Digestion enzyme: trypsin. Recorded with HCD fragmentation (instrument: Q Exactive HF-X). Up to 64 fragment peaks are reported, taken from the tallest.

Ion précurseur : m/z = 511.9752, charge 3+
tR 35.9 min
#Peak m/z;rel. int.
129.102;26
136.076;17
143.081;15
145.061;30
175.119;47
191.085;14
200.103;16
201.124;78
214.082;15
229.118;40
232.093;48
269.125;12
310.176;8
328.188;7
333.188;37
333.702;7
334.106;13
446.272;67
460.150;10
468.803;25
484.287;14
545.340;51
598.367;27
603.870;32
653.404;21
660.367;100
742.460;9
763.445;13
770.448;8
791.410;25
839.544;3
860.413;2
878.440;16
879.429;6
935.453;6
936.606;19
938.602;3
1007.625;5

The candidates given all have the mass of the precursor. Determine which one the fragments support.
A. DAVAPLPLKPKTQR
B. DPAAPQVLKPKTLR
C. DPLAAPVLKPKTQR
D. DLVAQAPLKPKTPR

The answer is D. Match counts for b and y ions: 1 for A, 1 for B, 1 for C and 9 for D.

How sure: firm, 99%
Identified fragments:
* 175.119 = y1
* 598.367 = y5
* 839.544 = y7
* 936.606 = y8
* 468.803 = y8(2+)
* 603.870 = y11(2+)
* 653.404 = y12(2+)
* 229.118 = b2
* 328.188 = b3
* 484.287 = y4-NH3
* 310.176 = b3-H2O
* 201.124 = a2